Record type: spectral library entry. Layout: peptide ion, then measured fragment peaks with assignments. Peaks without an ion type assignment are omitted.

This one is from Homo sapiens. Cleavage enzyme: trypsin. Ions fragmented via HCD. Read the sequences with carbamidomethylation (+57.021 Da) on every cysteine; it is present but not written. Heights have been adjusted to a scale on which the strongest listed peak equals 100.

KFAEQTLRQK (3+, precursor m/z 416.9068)
101.071 13 Q immonium
101.108 4 a1
102.055 9 E immonium
120.081 55 F immonium
129.102 100 y1-H2O
130.086 16 y1-NH3
147.113 19 y1
173.092 10 int(AE-CO)
191.118 29 int(FA-CO)
201.087 13 int(AE)
219.112 28 int(FA)
258.107 4 int(EQ)
259.144 8 b2-NH3
330.180 8 b3-NH3
347.207 5 b3
348.155 7 int(FAE)
378.229 9 y6-H2O++
378.721 11 y6-NH3++
387.236 9 y6++
411.231 44 prec-NH3+++
414.247 8 y3-NH3
431.274 21 y3
442.750 16 y7-H2O++
451.755 16 y7++
459.222 5 b4-NH3
478.268 6 y8-H2O++
487.274 62 y8++
527.333 8 y4-NH3
543.289 7 b9-NH3++
544.355 30 y4
551.803 12 b9++
552.297 16 y9-NH3++
560.808 94 y9++
587.282 4 b5-NH3
628.381 7 y5-NH3
645.404 43 y5
705.356 5 b6
756.437 12 y6-NH3
773.461 26 y6
884.493 6 y7-H2O
885.473 7 y7-NH3
902.500 20 y7
973.539 7 y8
P(correct): 0.99